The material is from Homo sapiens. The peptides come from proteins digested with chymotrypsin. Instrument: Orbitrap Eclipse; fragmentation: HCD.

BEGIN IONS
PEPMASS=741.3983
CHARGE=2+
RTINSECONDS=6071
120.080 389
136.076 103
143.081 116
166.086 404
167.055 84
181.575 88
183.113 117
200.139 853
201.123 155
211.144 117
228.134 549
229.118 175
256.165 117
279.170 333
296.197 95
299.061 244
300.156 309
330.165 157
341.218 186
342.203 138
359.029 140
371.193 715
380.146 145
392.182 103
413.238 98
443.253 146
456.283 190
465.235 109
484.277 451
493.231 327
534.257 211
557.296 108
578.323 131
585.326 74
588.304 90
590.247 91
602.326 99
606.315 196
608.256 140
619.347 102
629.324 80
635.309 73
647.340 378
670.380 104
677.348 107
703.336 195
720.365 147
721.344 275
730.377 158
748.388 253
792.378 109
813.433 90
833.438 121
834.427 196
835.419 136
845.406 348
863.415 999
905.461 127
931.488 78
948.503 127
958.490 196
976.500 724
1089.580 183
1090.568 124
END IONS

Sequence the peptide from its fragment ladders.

The precursor m/z of 741.3983 at charge 2+ translates to a neutral mass of 1480.782 Da.

Take a proton (1.007) as the start and read the b series from the N-terminus:
b2 143.081: +142.074 = tentatively A + A
b3 256.165: +113.084 = L/I
b4 371.193: +115.028 = tentatively D
b5 484.277: +113.084 = L/I
b6 647.340: +163.063 = Y
b7 748.388: +101.048 = T
b8 863.415: +115.027 = D
b9 976.500: +113.085 = L/I
b10 1089.580: +113.080 = L/I
The gap from the last b ion to the whole peptide (MH+, less water) is 374.20, which corresponds to an open gap

These steps get as far as [142.074]L[115.028]LYTDLL[374.20], leaving the gaps open. Any L could be I.

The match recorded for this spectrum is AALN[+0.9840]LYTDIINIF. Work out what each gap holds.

- AA: calculated 142.074, observed 142.074
- N[+0.9840]: calculated 115.027, observed 115.028
- NIF: calculated 374.195, observed 374.20
The peptide's calculated mass is 1480.781 Da.

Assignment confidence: 0.99
Annotation: 166.086 y1, 279.170 y2, 143.081 b2, 256.165 b3, 371.193 b4, 484.277 b5, 647.340 b6, 748.388 b7, 863.415 b8, 976.500 b9, 1089.580 b10, 629.324 b6-H2O, 730.377 b7-H2O, 845.406 b8-H2O, 958.490 b9-H2O, 456.283 a5, 619.347 a6, 835.419 a8, 948.503 a9, 200.139 internal IN-CO, 201.123 internal LN[+0.9840]-CO, 228.134 internal IN, 229.118 internal LN[+0.9840], 300.156 internal ALN[+0.9840], 330.165 internal TDI, 341.218 internal IIN, 342.203 internal LN[+0.9840]L, 380.146 internal YTD, 392.182 internal N[+0.9840]LY, 413.238 internal ALN[+0.9840]L, 443.253 internal TDII, 493.231 internal N[+0.9840]LYT, 120.080 F immonium, 136.076 Y immonium